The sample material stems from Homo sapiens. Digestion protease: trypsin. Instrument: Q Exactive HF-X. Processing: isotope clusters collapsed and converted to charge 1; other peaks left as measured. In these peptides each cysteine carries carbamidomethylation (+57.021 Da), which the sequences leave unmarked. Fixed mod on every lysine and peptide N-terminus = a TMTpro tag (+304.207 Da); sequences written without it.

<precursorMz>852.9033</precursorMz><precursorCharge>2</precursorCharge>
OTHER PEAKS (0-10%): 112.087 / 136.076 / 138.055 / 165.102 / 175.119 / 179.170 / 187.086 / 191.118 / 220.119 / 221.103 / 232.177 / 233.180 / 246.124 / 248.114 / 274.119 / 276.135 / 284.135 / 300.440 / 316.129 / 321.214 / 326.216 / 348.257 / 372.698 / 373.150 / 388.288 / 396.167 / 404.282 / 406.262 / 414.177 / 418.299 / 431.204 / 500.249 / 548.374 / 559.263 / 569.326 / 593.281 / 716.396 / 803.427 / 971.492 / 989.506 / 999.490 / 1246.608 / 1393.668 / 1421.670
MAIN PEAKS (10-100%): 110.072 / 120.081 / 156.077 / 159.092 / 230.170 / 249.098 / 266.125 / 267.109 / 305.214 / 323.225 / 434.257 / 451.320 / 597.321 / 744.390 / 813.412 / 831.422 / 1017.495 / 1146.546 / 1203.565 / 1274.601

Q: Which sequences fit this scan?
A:
- EYFSWEGAFQH 0.99

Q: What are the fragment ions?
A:
156.077: y1
284.135: y2
431.204: y3
559.263: y5
434.257: b1
597.321: b2
744.390: b3
831.422: b4
1017.495: b5
1146.546: b6
1203.565: b7
1274.601: b8
1421.670: b9
266.125: y2-H2O
267.109: y2-NH3
414.177: y3-NH3
813.412: b4-H2O
999.490: b5-H2O
406.262: a1
569.326: a2
716.396: a3
803.427: a4
989.506: a5
1246.608: a8
1393.668: a9
246.124: internal-SW-CO
274.119: internal-SW
276.135: internal-FQ
316.129: internal-WE
373.150: internal-WEG
110.072: immonium H
120.081: immonium F
136.076: immonium Y
159.092: immonium W
305.214: tag ion